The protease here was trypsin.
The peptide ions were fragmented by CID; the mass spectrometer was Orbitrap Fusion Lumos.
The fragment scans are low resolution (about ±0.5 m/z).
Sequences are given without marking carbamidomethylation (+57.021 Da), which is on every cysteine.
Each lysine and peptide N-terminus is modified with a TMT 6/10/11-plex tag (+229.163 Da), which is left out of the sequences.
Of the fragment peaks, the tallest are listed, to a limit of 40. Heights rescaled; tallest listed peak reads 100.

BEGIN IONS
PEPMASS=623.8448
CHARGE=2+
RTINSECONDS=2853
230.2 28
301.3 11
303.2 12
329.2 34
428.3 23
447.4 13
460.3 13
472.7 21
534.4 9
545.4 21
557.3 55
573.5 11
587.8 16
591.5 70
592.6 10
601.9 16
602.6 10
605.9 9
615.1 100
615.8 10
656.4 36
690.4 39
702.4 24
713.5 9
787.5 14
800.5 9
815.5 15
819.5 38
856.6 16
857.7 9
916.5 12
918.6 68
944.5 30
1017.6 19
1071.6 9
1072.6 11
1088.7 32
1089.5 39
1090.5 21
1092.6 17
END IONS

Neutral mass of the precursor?
By the relation M = (m/z − 1.00728) × 2, M is 1245.675 Da.

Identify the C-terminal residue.
Arginine, written R.

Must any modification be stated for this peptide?
No, none to report.

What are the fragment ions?
787.5: y7 | 916.5: y8 +E | 460.3: b2 +TE | 702.4: b4 +LE | 815.5: b5 +I | 944.5: b6 +E | 1072.6: b8 +GA | 303.2: y3 or a1 | 545.4: a3 or y5 | 615.1: precursor-H2O(2+)

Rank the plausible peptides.
  TELEIEGAR | 99%

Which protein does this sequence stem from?
Protein mono-ADP-ribosyltransferase PARP9 (PARP9, Q8IXQ6), residues 582 to 590.

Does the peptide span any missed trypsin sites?
The peptide contains none.